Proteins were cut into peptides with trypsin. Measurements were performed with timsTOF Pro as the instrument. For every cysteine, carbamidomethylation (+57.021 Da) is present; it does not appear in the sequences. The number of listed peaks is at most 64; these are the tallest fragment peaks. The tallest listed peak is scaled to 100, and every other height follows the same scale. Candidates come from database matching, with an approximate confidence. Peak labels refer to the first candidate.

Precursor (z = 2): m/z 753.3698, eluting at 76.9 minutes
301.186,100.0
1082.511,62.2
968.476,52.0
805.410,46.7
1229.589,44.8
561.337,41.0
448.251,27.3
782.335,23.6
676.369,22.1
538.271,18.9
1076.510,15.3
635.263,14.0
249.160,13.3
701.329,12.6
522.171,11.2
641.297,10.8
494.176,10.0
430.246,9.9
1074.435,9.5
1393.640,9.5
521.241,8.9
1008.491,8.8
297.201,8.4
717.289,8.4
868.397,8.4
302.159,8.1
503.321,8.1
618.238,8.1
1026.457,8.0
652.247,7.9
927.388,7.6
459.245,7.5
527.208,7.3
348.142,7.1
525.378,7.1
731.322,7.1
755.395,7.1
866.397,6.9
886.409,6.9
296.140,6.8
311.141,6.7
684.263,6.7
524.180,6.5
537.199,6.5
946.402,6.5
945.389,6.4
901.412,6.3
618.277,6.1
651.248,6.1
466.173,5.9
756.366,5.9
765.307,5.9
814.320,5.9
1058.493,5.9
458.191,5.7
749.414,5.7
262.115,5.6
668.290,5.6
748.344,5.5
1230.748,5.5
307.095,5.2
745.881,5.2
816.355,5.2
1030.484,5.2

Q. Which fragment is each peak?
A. a2 (249.160) | y3 (301.186) | int(YF) (311.141) | y4-H2O (430.246) | y4 (448.251) | b4-NH3 (521.241) | b4 (538.271) | y5 (561.337) | y6 (676.369) | b5 (701.329) | y7 (805.410) | b7-H2O (927.388) | b7 (945.389) | y8 (968.476) | a8 (1030.484) | b8 (1058.493) | y9 (1082.511) | y10 (1229.589)

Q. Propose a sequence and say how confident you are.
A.
1. IYFNYEDLFPGK (confidence 99%)

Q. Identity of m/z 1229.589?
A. m/z 1229.589 is y10: the last 10 residues (FNYEDLFPGK), charge 1+.

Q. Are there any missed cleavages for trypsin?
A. No site was missed.

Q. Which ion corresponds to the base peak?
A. It is y3 at m/z 301.186: the last 3 residues (PGK), charge 1+.

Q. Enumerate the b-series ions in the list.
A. b4, b5, b7 and b8.